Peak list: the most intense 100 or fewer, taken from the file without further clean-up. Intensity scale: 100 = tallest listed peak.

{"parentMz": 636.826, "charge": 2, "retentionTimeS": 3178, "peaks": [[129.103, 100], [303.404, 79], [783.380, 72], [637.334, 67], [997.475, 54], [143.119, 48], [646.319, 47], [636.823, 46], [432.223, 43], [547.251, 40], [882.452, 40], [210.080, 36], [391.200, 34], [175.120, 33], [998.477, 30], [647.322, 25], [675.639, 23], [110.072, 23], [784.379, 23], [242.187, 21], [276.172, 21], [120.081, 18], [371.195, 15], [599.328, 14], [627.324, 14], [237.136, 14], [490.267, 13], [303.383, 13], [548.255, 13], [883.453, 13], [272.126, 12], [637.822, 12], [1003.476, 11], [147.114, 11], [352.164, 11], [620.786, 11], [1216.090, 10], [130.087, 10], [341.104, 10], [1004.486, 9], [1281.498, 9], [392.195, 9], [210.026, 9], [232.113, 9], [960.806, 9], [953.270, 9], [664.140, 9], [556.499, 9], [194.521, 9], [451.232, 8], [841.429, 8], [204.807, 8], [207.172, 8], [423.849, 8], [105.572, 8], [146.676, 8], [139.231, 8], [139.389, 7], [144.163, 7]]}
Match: FKDVHVN(deam)GAER (high)
Modifications: deamidation on N7
Theoretical neutral mass: 1271.6258 Da
Share of listed intensity explained: 51%
Backbone bonds with an ion: 7 of 10
Precursor neutral mass: 1271.637 Da
Order not shown by the fragments: F1-K2, G8-E10
Labelled peaks: 783.380 = y7, 997.475 = y9, 646.319 = y6, 636.823 = prec++, 432.223 = y4, 547.251 = y5, 882.452 = y8, 391.200 = b3, 175.120 = y1, 998.477 = y9 13C, 647.322 = y6 13C, 110.072 = H immonium, 784.379 = y7 13C, 276.172 = b2, 120.081 = F immonium, 627.324 = b5, 237.136 = int. VH, 490.267 = b4, 548.255 = y5 13C, 883.453 = y8 13C, 272.126 = int. VN(deam)G, 352.164 = int. DVH, 392.195 = y7++, 451.232 = int. DVHV, 841.429 = b7

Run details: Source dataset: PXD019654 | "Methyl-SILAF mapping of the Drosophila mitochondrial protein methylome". Source species: Drosophila melanogaster. Proteolysis was carried out with trypsin. MS/MS fragmentation: HCD.